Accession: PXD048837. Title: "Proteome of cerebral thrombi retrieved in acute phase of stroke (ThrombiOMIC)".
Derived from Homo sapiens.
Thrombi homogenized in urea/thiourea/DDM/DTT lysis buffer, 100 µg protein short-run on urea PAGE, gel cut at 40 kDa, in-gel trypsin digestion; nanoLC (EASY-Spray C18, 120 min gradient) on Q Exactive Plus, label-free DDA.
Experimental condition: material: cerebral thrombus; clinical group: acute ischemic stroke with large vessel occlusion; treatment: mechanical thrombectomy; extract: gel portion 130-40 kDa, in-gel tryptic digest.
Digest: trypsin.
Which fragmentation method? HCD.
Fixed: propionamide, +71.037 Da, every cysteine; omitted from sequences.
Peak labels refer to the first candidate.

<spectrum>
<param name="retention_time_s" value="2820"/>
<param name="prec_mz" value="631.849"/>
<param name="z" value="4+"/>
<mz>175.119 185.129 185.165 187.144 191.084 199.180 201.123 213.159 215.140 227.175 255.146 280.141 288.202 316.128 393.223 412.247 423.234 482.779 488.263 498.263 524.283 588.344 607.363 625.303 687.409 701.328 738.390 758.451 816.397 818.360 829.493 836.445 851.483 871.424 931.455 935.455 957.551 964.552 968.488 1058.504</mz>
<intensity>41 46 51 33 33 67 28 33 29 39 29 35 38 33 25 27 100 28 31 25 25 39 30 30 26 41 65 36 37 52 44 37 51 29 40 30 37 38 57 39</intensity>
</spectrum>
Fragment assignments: y2 +VH (255.146), y4 +PA (423.234), y5 +T (524.283), y8 +AEF (871.424), y9 +P (968.488), b2 +LL (227.175), b5 +SHC (625.303), b6 +L (738.390), b7 +L (851.483), a2 (199.180), int. AAH (280.141), int. LAAH (393.223)
Plausible peptides:
1. LLSHCLLVTLAAHLPAEFTPAVH, very likely, 90%
Modified residues: only the fixed ones
Elemental formula: C117H186N30O30S
Calculated mass: 2523.3672 Da
Intensity explained: 36%
Protein match: Hemoglobin subunit alpha (HBA1, P69905)
Position in protein: 101-123
Observed mass: 2523.367 Da
Residues the ladder does not order: S3-C5, V8-L14, A16-F18, P20-A21, V22-H23